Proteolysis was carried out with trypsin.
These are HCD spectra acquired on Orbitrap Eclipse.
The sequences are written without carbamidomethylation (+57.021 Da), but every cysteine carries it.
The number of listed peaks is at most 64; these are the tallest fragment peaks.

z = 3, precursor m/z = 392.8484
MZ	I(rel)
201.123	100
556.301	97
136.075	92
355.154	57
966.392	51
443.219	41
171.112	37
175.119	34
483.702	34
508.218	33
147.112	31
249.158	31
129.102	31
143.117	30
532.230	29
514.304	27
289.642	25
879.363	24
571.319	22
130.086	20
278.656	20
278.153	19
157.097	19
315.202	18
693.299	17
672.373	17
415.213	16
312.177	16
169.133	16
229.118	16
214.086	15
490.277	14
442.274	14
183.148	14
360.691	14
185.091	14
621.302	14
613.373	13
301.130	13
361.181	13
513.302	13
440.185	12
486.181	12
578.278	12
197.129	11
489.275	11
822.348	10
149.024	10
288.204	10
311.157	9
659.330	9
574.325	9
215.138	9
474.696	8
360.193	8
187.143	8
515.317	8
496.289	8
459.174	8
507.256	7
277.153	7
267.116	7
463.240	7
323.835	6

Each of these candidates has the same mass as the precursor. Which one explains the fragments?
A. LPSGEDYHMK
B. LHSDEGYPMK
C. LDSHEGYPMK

A, which is LPSGEDYHMK. Compare the matched b and y ions: 12 for A, 3 for B and 4 for C.

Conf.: 0.99
Ions assigned: 147.112 (y1) | 278.153 (y2) | 415.213 (y3) | 578.278 (y4) | 289.642 (y4^2) | 693.299 (y5) | 822.348 (y6) | 879.363 (y7) | 440.185 (y7^2) | 966.392 (y8) | 483.702 (y8^2) | 532.230 (y9^2) | 355.154 (y9^3) | 129.102 (y1-H2O) | 130.086 (y1-NH3) | 474.696 (y8-H2O^2) | 183.148 (a2) | 486.181 (internal-PSGED) | 136.075 (immonium Y)